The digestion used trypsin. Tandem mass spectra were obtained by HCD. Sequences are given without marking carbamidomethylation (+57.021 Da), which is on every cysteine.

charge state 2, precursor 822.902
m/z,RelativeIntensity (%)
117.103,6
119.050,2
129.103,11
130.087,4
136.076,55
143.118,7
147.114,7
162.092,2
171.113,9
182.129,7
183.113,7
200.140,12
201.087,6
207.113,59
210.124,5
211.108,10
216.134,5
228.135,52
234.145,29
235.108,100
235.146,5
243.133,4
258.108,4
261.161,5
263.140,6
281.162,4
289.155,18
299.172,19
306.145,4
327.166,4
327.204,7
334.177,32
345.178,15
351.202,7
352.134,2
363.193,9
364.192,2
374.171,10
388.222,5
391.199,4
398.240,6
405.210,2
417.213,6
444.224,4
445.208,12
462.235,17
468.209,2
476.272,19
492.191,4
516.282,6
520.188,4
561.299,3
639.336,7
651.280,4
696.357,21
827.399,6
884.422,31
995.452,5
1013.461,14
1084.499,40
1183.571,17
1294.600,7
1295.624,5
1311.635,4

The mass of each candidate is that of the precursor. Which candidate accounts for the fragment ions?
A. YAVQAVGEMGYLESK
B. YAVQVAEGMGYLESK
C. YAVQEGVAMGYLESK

B, peptide YAVQVAEGMGYLESK.

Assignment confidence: high
Labelled peaks:
y1-H2O: 129.103
y1-NH3: 130.087
imm. Y: 136.076
internal AV-CO: 143.118
y1: 147.114
internal AV: 171.113
internal VQ-CO: 200.140
internal AE: 201.087
a2: 207.113
y2-H2O: 216.134
internal VQ: 228.135
y2: 234.145
b2: 235.108
internal LE: 243.133
internal AEG: 258.108
internal AVQ: 299.172
internal VQV: 327.204
b3: 334.177
y3-H2O: 345.178
internal MGY: 352.134
internal AVQV: 398.240
b4-H2O: 444.224
b4-NH3: 445.208
b4: 462.235
y4: 476.272
b5: 561.299
y5: 639.336
y6: 696.357
y7: 827.399
y8: 884.422
y9-H2O: 995.452
y9: 1013.461
y10: 1084.499
y11: 1183.571
y12-NH3: 1294.600
y12: 1311.635